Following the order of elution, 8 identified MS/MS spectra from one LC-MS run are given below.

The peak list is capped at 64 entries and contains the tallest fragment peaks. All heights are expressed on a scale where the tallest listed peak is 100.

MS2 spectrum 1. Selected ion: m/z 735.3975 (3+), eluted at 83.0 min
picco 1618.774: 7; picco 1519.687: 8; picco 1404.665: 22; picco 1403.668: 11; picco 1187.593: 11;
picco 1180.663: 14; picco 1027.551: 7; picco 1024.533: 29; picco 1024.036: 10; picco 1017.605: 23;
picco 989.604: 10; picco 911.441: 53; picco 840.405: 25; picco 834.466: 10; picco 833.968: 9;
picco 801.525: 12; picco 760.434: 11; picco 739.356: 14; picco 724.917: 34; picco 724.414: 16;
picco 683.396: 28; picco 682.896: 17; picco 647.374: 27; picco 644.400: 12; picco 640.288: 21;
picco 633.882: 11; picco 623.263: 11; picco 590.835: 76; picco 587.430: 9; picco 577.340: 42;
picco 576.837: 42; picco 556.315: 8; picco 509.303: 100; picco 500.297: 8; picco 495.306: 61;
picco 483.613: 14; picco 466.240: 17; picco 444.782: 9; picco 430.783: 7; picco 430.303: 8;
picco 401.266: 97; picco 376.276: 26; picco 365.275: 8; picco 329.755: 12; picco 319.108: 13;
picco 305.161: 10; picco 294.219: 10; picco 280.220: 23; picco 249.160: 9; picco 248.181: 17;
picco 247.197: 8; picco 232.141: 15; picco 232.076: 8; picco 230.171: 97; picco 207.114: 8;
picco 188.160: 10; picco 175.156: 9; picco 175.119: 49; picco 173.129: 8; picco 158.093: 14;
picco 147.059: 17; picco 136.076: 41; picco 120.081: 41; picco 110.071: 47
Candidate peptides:
  [+229.1629]-K[+229.1629]VDSEYIATVC[+71.0371]GSFR, probability 90%
Assignments: y1 +R = 175.119; y4 +GSF = 466.240; y5 +C[+71.0371] = 640.288; y6 +V = 739.356; y7 +T = 840.405; y8 +A = 911.441; y9 +I = 1024.533; y10 +Y = 1187.593; y12 +SE = 1403.668; b1 +[+229.1629]-K[+229.1629] = 587.430; b1++ = 294.219; b3 +VD = 801.525; b3++ = 401.266; b4++ +S = 444.782; b5 +E = 1017.605; b5++ = 509.303; b6 +Y = 1180.663; b6++ = 590.835; b7++ +I = 647.374; b8++ +A = 682.896; y1-NH3 = 158.093; y2-NH3 = 305.161; y5-NH3 = 623.263; b5-H2O++ = 500.297; b9-H2O++ = 724.414; a5 = 989.604; int C[+71.0371]G = 232.076; int C[+71.0371]GS = 319.108; immonium F = 120.081; immonium Y = 136.076; tag ion = 230.171; b8++ 13C = 683.396

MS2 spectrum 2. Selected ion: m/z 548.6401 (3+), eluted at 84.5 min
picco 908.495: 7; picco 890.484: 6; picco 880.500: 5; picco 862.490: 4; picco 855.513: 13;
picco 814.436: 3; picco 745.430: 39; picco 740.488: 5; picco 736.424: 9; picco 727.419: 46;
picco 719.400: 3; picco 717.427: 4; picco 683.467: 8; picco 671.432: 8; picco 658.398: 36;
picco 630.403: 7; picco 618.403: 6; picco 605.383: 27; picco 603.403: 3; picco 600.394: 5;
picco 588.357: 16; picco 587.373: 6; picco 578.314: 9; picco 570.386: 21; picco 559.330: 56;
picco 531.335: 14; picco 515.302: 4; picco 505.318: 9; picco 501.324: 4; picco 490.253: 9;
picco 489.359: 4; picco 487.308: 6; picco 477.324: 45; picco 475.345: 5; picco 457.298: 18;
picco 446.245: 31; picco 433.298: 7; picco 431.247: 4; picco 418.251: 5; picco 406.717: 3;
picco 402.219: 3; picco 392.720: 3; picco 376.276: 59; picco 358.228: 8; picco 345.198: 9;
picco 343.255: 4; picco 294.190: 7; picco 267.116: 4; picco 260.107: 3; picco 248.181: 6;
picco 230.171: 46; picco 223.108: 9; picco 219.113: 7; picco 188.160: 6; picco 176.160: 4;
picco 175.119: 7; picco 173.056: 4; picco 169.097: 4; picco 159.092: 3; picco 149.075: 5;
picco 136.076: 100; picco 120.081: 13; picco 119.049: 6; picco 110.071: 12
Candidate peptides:
  [+229.1629]-DTLVSYMQTK[+229.1629], probability 99%
Modifications: a TMT 6/10/11-plex tag on the N-terminus and a TMT 6/10/11-plex tag on K10
Mass error: -1.3 ppm
Assignments: y1 +K[+229.1629] = 376.276; y2 +T = 477.324; y3 +Q = 605.383; y4 +M = 736.424; b1 +[+229.1629]-D = 345.198; b2 +T = 446.245; b3 +L = 559.330; b4 +V = 658.398; b5 +S = 745.430; b6 +Y = 908.495; y3-H2O = 587.373; y3-NH3 = 588.357; y3-H2O++ = 294.190; y4-NH3 = 719.400; b5-H2O = 727.419; b6-H2O = 890.484; a2 = 418.251; a3 = 531.335; a4 = 630.403; a6 = 880.500; int MQ = 260.107; immonium Y = 136.076; tag ion = 230.171

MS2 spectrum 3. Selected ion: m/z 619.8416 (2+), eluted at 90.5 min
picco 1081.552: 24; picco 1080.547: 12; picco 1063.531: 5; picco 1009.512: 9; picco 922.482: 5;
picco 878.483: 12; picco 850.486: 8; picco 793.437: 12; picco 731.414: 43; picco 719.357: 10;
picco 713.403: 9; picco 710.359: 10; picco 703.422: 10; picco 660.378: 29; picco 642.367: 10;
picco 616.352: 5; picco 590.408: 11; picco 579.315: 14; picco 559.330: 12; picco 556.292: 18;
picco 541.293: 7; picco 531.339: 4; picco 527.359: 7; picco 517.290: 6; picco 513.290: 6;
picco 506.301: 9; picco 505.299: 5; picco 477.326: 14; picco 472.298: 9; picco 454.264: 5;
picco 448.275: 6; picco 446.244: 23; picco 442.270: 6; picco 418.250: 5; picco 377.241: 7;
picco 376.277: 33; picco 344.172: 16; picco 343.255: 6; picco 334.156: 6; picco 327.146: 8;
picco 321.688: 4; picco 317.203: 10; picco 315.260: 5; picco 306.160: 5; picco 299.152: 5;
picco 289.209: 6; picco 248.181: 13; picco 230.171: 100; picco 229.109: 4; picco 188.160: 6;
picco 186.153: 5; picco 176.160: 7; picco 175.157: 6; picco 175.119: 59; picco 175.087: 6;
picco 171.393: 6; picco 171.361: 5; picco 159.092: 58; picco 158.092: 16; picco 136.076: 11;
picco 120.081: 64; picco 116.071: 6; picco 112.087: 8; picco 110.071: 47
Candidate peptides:
  [+229.1629]-SELTAFWR, probability 99%
Modifications: a TMT 6/10/11-plex tag on the N-terminus
Mass error: +2.3 ppm
Assignments: y1 +R = 175.119; y6 = 793.437; y7 +E = 922.482; b1 +[+229.1629]-S = 317.203; b2 +E = 446.244; b3 +L = 559.330; b4 +T = 660.378; b5 +A = 731.414; b6 +F = 878.483; y1-NH3 = 158.092; y2-NH3 = 344.172; b4-H2O = 642.367; b5-H2O = 713.403; a1 = 289.209; a2 = 418.250; a3 = 531.339; a5 = 703.422; a6 = 850.486; int FW-CO = 306.160; int FW = 334.156; immonium R-NH3 = 112.087; immonium F = 120.081; immonium W = 159.092; tag ion = 230.171

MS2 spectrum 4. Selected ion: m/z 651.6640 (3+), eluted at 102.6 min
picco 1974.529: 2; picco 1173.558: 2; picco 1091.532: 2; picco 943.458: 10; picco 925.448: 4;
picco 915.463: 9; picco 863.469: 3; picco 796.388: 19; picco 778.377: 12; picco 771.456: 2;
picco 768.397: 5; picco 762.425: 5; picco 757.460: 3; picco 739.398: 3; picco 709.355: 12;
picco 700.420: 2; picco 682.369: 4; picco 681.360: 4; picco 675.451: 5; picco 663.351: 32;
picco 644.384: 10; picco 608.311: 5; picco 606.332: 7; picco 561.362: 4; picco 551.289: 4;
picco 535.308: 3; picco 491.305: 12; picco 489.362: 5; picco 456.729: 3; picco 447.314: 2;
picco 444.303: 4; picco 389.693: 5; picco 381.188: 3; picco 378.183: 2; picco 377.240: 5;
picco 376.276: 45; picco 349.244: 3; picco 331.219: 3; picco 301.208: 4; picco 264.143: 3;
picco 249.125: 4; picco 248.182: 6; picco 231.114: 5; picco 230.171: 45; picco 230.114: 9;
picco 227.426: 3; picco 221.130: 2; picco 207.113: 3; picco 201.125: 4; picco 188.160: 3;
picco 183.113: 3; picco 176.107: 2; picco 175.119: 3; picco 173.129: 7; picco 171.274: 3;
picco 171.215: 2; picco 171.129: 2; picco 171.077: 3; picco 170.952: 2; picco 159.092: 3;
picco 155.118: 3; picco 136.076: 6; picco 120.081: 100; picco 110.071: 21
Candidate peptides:
  [+229.1629]-FC[+71.0371]GTSFFTVGDDK[+229.1629], probability 90%
Assignments: y1 +K[+229.1629] = 376.276; y2 +D = 491.305; y3 +D = 606.332; y4 +G = 663.351; y5 +V = 762.425; y6 +T = 863.469; b1 +[+229.1629]-F = 377.240; b2 +C[+71.0371] = 551.289; b3 +G = 608.311; b4 +T = 709.355; b5 +S = 796.388; b6 +F = 943.458; b5-H2O = 778.377; b6-H2O = 925.448; b8-H2O = 1173.558; a1 = 349.244; a4 = 681.360; a5 = 768.397; a6 = 915.463; int TV-CO = 173.129; int TV-H2O = 183.113; int TV = 201.125; int FT-CO = 221.130; int FT-H2O = 231.114; int FT = 249.125; immonium F = 120.081; tag ion = 230.171

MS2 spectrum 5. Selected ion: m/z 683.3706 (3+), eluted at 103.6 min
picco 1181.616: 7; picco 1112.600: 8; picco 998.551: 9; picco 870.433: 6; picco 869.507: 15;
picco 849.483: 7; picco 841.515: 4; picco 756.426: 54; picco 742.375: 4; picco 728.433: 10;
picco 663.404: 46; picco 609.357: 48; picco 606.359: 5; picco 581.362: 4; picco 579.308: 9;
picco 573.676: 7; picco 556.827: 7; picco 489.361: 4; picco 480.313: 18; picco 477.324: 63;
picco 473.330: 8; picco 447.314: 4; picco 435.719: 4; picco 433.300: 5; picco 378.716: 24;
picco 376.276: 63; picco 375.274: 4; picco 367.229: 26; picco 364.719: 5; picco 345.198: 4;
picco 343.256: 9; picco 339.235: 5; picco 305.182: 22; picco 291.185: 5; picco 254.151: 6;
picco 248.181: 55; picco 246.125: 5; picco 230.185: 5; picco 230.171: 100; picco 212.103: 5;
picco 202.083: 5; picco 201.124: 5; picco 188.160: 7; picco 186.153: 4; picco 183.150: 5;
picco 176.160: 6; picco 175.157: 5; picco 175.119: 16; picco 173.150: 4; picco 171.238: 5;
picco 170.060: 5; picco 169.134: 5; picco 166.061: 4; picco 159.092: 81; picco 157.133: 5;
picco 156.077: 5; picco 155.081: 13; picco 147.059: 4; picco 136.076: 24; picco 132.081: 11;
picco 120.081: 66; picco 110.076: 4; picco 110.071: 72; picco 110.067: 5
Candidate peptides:
  [+229.1629]-HLEFIENSWWTK[+229.1629], probability 99%
Modifications: a TMT 6/10/11-plex tag on the N-terminus and a TMT 6/10/11-plex tag on K12
Mass error: -1.6 ppm
Assignments: y1 +K[+229.1629] = 376.276; y2 +T = 477.324; y3 +W = 663.404; y4 +W = 849.483; b1 +[+229.1629]-H = 367.229; b2 +L = 480.313; b3 +E = 609.357; b3++ = 305.182; b4 +F = 756.426; b4++ = 378.716; b5 +I = 869.507; b6 +E = 998.551; b7 +N = 1112.600; b8-H2O = 1181.616; a1 = 339.235; a3 = 581.362; a4 = 728.433; a5 = 841.515; int NS = 202.083; immonium H = 110.071; immonium F = 120.081; immonium W = 159.092; tag ion = 230.171

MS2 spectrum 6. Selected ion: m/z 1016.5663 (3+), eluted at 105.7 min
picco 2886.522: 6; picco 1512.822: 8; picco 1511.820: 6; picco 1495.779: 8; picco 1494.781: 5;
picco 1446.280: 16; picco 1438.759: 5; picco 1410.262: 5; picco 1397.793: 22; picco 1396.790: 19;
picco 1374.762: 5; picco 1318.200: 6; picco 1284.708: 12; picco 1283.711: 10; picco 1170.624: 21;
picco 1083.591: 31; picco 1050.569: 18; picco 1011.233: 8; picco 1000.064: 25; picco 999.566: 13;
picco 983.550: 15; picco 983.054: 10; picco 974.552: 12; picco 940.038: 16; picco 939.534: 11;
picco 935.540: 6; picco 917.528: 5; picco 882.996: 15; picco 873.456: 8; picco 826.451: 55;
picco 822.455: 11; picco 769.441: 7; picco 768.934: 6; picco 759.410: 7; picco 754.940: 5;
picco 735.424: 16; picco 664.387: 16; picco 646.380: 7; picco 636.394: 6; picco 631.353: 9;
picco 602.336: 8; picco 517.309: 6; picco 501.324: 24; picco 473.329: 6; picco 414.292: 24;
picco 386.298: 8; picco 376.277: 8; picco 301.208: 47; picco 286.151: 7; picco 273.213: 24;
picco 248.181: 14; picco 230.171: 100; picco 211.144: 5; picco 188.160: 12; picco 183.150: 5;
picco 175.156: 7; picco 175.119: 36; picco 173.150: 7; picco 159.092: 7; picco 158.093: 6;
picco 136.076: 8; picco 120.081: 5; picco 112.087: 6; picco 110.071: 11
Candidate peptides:
  [+229.1629]-ALSYASLDK[+229.1629]EDLLSPINQNTLQR, probability 99%
Modifications: a TMT 6/10/11-plex tag on the N-terminus and a TMT 6/10/11-plex tag on K9
Mass error: +2.2 ppm
Assignments: y1 +R = 175.119; y4 +TLQ = 517.309; y5 +N = 631.353; y6 +Q = 759.410; y7 +N = 873.456; y9 +PI = 1083.591; y10 +S = 1170.624; y11 +L = 1283.711; y12 +L = 1396.790; y13 +D = 1511.820; y15++ +K[+229.1629]E = 999.566; b1 +[+229.1629]-A = 301.208; b2 +L = 414.292; b3 +S = 501.324; b4 +Y = 664.387; b5 +A = 735.424; b6 +S = 822.455; b7 +L = 935.540; b8 +D = 1050.569; b10++ +K[+229.1629]E = 768.934; b11++ +D = 826.451; b12++ +L = 882.996; b13++ +L = 939.534; b14++ +S = 983.054; y1-NH3 = 158.093; y2-NH3 = 286.151; y13-NH3 = 1494.781; b4-H2O = 646.380; b7-H2O = 917.528; a1 = 273.213; a2 = 386.298; a3 = 473.329; a4 = 636.394; int PI-CO = 183.150; int PI = 211.144; int DK[+229.1629]E = 602.336; immonium R-NH3 = 112.087; immonium Y = 136.076; tag ion = 230.171; b10++ 13C = 769.441; b13++ 13C = 940.038; b14++ 13C = 983.550; y15++ 13C = 1000.064; y11 13C = 1284.708; y12 13C = 1397.793; y13-NH3 13C = 1495.779; y13 13C = 1512.822

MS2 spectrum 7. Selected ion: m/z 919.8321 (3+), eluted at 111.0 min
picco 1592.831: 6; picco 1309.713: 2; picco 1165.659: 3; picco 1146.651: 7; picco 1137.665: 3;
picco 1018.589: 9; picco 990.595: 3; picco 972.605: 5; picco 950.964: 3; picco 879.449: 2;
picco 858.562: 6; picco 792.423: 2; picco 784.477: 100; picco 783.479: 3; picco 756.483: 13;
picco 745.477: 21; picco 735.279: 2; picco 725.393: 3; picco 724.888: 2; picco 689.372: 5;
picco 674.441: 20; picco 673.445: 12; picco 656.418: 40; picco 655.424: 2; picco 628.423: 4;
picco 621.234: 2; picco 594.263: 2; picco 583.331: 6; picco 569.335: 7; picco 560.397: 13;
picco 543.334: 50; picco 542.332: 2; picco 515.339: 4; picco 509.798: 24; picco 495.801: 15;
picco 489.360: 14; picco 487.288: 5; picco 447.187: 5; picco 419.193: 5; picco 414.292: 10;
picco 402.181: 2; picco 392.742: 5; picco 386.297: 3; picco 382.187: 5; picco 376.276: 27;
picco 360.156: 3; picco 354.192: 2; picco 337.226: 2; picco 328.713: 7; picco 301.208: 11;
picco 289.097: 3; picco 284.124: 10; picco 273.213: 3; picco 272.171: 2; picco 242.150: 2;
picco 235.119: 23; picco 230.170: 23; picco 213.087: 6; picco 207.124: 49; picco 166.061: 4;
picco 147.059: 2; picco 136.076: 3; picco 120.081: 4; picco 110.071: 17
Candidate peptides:
  [+229.1629]-AIELQPHFPDAYC[+71.0371]NLANALK[+229.1629], probability 90%
Assignments: y1 +K[+229.1629] = 376.276; y2 +L = 489.360; y3 +A = 560.397; y4 +N = 674.441; y5 +A = 745.477; y6 +L = 858.562; y7 +N = 972.605; y8 +C[+71.0371] = 1146.651; y9 +Y = 1309.713; y12 +PDA = 1592.831; b1 +[+229.1629]-A = 301.208; b2 +I = 414.292; b3 +E = 543.334; b4 +L = 656.418; b5 +Q = 784.477; b7 +PH = 1018.589; b7++ = 509.798; b8 +F = 1165.659; b8++ = 583.331; b10++ +PD = 689.372; b11++ +A = 724.888; a1 = 273.213; a2 = 386.297; a3 = 515.339; a4 = 628.423; a5 = 756.483; a7 = 990.595; a8 = 1137.665; int PH-CO = 207.124; int PD = 213.087; int PH = 235.119; int LQ = 242.150; int PDA = 284.124; int C[+71.0371]N = 289.097; int FPD = 360.156; int PHF = 382.187; int C[+71.0371]NL = 402.181; int PDAY = 447.187; int PHFPD = 594.263; int PDAYC[+71.0371] = 621.234; int PDAYC[+71.0371]N = 735.279; immonium H = 110.071; immonium F = 120.081; immonium Y = 136.076; tag ion = 230.170; b11++ 13C = 725.393

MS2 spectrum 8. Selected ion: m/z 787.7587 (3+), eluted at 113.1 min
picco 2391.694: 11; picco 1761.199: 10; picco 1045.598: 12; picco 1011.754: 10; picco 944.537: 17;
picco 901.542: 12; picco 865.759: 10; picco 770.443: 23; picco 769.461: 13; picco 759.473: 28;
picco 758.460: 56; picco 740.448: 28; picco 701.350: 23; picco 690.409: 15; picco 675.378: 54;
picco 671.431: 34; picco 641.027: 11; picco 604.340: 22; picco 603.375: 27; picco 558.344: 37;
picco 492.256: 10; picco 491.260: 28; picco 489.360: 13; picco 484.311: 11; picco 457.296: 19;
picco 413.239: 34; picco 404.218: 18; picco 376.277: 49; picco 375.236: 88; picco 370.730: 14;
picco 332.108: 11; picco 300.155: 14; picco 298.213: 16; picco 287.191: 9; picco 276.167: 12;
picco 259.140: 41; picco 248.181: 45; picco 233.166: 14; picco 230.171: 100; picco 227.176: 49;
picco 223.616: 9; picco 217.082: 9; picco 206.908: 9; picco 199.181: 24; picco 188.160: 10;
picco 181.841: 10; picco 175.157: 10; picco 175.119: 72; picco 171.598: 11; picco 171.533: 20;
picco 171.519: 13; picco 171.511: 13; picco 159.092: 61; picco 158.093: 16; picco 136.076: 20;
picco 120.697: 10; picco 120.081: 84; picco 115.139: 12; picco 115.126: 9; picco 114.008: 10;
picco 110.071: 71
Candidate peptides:
  [+229.1629]-GLGTLSWTDDGQLLALSTQR, probability 98%
Modifications: a TMT 6/10/11-plex tag on the N-terminus
Mass error: +0.2 ppm
Assignments: y1 +R = 175.119; y4 +STQ = 491.260; y5 +L = 604.340; y6 +A = 675.378; y8 +LL = 901.542; b1 +[+229.1629]-G = 287.191; b3 +LG = 457.296; b4 +T = 558.344; b5 +L = 671.431; b6 +S = 758.460; b7 +W = 944.537; b8 +T = 1045.598; y1-NH3 = 158.093; y7-H2O = 770.443; b6-H2O = 740.448; int LLA = 298.213; int TDD = 332.108; immonium W = 159.092; tag ion = 230.171

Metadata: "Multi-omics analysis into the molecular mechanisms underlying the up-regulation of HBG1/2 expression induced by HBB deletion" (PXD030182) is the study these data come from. Organism(s): Homo sapiens. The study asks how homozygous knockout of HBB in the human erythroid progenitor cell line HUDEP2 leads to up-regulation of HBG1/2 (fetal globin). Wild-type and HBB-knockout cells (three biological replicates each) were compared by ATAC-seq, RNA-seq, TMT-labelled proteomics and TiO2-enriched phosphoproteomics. Protein cleavage by trypsin. Instrument and fragmentation method: LTQ Orbitrap, HCD.